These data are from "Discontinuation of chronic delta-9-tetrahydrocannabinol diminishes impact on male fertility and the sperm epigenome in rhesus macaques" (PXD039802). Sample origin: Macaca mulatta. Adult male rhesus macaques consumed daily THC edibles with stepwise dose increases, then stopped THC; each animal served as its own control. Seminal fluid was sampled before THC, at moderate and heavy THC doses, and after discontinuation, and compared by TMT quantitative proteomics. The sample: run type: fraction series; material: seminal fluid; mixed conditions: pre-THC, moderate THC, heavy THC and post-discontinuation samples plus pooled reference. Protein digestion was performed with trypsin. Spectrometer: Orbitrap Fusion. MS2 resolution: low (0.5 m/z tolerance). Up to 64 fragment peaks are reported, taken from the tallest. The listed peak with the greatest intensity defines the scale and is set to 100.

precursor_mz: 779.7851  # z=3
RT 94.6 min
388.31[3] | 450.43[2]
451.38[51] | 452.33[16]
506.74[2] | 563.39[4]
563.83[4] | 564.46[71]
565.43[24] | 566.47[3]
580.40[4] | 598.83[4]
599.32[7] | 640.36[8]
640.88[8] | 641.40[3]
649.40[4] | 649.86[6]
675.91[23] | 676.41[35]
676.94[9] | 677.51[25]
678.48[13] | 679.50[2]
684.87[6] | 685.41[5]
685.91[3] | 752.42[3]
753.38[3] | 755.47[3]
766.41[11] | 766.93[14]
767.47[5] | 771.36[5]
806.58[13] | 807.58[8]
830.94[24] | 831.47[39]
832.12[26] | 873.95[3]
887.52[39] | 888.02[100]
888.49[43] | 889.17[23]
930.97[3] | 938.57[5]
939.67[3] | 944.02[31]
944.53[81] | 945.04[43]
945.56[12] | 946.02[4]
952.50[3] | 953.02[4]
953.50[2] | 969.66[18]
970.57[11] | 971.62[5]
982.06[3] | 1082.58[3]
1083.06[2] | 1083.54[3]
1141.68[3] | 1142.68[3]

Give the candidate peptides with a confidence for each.
(tmtpro)-NVHEEVIATAYEIIK(tmtpro)
Confidence in the match: secure, 99%

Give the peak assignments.
564.46,y2
451.38,y1
887.52,b13²⁺
944.02,b14²⁺
677.51,y3
565.43,y2+i
830.94,b12²⁺
675.91,b10-H2O²⁺
969.66,y5
452.33,y1+i
806.58,y4
678.48,y3+i
766.41,b11²⁺ or b4-H2O
970.57,y5+i
640.36,b9-H2O²⁺ or y14³⁺
807.58,y4+i
684.87,b10²⁺
598.83,b8²⁺
563.39,b7²⁺
649.40,b9²⁺
1141.68,y7
1142.68,y7+i

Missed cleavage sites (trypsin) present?
Count: 0.

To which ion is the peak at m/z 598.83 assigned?
The annotation at m/z 598.83 is b8²⁺, which stands for the first 8 residues (NVHEEVIA), charge 2+.